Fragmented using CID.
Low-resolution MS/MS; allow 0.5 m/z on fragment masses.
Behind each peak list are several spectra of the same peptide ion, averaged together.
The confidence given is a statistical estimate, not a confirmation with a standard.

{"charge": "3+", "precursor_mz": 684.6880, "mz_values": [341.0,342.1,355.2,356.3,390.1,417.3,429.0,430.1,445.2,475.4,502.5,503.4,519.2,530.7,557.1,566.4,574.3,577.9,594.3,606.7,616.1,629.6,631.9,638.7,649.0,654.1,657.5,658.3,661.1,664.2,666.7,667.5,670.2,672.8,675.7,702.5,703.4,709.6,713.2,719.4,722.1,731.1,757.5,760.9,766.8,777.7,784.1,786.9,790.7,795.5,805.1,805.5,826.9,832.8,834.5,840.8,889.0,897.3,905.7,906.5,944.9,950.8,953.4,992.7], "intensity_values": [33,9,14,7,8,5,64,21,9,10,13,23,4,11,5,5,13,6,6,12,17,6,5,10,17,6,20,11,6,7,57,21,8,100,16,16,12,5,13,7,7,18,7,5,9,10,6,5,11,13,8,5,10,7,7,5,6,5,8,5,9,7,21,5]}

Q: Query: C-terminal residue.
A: K (lysine).

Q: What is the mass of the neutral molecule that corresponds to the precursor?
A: Applying (m/z − 1.00728) × 3 yields 2051.042 Da.

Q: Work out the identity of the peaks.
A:
mz,ion
445.2,b4-H2O
503.4,y4
530.7,b10²⁺
574.3,b11²⁺
649.0,b6
666.7,y12²⁺
675.7,b13²⁺
702.5,y13²⁺
731.1,y14²⁺
795.5,y15²⁺
832.8,b16²⁺

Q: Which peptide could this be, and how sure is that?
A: ESFVEGALNLSTTSLDQLK
Match confidence: 99%
Not ruled out: none